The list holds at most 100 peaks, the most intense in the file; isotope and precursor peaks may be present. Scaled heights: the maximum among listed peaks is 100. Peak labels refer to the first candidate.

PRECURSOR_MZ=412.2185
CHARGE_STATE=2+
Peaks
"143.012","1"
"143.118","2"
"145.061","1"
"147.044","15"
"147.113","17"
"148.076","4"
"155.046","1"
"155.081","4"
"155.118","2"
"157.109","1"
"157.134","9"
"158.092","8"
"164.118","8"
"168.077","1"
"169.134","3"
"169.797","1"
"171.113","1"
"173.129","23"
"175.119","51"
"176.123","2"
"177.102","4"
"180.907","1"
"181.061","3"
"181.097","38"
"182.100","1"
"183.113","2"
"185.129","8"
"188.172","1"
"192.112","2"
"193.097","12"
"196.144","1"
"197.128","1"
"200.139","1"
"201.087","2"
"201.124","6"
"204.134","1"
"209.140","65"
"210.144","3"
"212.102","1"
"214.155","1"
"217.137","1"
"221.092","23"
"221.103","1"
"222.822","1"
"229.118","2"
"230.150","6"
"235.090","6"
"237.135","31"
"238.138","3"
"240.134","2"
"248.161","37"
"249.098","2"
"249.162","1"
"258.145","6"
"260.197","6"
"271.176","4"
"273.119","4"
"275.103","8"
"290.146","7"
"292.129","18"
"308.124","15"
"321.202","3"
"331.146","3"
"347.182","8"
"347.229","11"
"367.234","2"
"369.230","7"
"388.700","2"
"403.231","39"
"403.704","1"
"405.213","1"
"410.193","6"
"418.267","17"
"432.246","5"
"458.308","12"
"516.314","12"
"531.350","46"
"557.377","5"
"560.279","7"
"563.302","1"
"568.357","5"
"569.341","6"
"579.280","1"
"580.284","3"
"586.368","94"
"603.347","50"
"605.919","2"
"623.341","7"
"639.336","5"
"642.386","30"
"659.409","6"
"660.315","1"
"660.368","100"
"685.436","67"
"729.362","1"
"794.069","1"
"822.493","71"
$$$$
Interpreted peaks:
y1: 175.119
y2: 290.146
y3: 403.231
y4: 516.314
y5: 603.347
y6: 660.368
b2: 221.092
b3: 308.124
y1-H2O: 157.109
y1-NH3: 158.092
y2-NH3: 273.119
a2: 193.097
precursor-NH3²⁺: 403.704
int. GSI-H2O: 240.134
int. GSI: 258.145
y1 iso1: 176.123
Match: YGSIIDR
Estimated probability: 0.99
Elemental formula: C36H58N10O12
Calculated mass: 822.4236 Da
Precursor error: -1.4 ppm
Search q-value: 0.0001
From protein: RNA-binding protein 5 (Rbm5, Q91YE7)
Position in protein: 16-22

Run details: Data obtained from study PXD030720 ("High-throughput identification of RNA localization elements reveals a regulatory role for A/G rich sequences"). The analysed material came from Mus musculus. Sample conditions: material: RNA pull-down eluate from differentiated neuronal cell lysate; extract: desthiobiotinylated RNA affinity purification. The digestion used trypsin. MS used: Q Exactive HF. The software merged each recognised isotope cluster into one peak at charge 1.